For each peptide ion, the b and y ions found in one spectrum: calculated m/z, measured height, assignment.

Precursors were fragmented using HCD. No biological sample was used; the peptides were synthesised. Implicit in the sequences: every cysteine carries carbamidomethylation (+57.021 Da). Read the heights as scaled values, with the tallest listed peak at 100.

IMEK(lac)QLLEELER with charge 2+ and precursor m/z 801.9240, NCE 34
  (175.119 40) y1
  (245.132 31) b2
  (304.162 13) y2
  (374.174 11) b3
  (417.246 17) y3
  (546.288 34) y4
  (574.291 9) b4
  (615.340 4) y9(2+)
  (675.331 62) y5
  (702.349 10) b5
  (788.415 92) y6
  (815.433 3) b6
  (901.499 100) y7
  (1029.557 95) y8
  (1229.674 58) y9
  (1358.716 77) y10
  (1489.757 14) y11

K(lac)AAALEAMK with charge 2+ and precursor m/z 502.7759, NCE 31
  (147.113 64) y1
  (272.160 63) b2
  (278.153 21) y2
  (343.198 43) b3
  (349.190 25) y3
  (364.203 3) b7(2+)
  (414.235 10) b4
  (478.233 18) y4
  (527.319 2) b5
  (591.317 11) y5
  (656.361 6) b6
  (662.354 32) y6
  (727.398 5) b7
  (733.391 100) y7
  (804.428 67) y8

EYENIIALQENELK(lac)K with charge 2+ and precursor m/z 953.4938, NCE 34
  (147.113 15) y1
  (293.113 38) b2
  (347.229 61) y2
  (422.156 22) b3
  (460.313 34) y3
  (536.199 30) b4
  (589.356 11) y4
  (649.283 30) b5
  (703.398 27) y5
  (832.441 40) y6
  (960.500 35) y7
  (1073.584 48) y8
  (1144.621 100) y9
  (1257.705 83) y10
  (1370.789 12) y11
  (1484.832 10) y12

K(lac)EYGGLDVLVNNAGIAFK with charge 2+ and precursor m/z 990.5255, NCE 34
  (147.113 26) y1
  (294.181 32) y2
  (330.166 100) b2
  (365.218 47) y3
  (478.302 17) y4
  (493.229 57) b3
  (535.324 39) y5
  (550.251 5) b4
  (606.361 28) y6
  (607.272 8) b5
  (720.404 23) y7
  (723.367 4) b13(2+)
  (834.447 80) y8
  (835.383 9) b7
  (933.515 66) y9
  (1046.599 67) y10
  (1145.668 34) y11
  (1260.695 41) y12
  (1373.779 8) y13
  (1430.800 15) y14
  (1487.822 29) y15
  (1650.885 21) y16

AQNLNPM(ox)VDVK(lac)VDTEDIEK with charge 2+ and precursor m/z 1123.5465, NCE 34
  (147.113 15) y1
  (200.103 83) b2
  (276.155 12) y2
  (314.146 100) b3
  (427.230 32) b4
  (504.266 21) y4
  (541.273 18) b5
  (633.309 9) y5
  (734.357 37) y6
  (849.384 54) y7
  (853.414 19) y14(2+)
  (948.452 51) y8
  (1148.568 50) y9
  (1247.637 26) y10
  (1362.663 43) y11
  (1461.732 28) y12
  (1705.820 40) y14

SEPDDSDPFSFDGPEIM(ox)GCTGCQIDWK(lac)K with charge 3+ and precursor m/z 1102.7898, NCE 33
  (147.113 33) y1
  (217.082 16) b2
  (347.229 100) y2
  (533.308 67) y3
  (544.189 7) b5
  (631.221 7) b6
  (648.335 93) y4
  (746.247 9) b7
  (761.419 27) y5
  (843.300 7) b8
  (889.478 19) y6
  (990.369 16) b9
  (1077.401 11) b10
  (1106.530 21) y8

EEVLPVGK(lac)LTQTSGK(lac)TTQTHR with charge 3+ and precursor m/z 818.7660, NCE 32
  (175.119 56) y1
  (259.092 76) b2
  (312.178 17) y2
  (358.161 78) b3
  (372.193 16) y6(2+)
  (413.226 1) y3
  (462.755 3) b8(2+)
  (471.245 16) b4
  (519.297 3) b9(2+)
  (544.278 11) y9(2+)
  (568.298 1) b5
  (594.802 2) y10(2+)
  (642.332 10) y5
  (658.831 7) y11(2+)
  (709.355 9) y12(2+)
  (743.379 18) y6
  (765.897 3) y13(2+)
  (894.466 14) y15(2+)
  (943.496 10) y7
  (944.000 4) y16(2+)
  (992.527 100) y17(2+)
  (1000.517 27) y8
  (1049.069 15) y18(2+)
  (1087.549 17) y9
  (1098.603 1) y19(2+)
  (1140.589 1) b20(2+)
  (1188.597 54) y10
  (1417.703 11) y12
  (1530.787 2) y13
  (1730.903 2) y14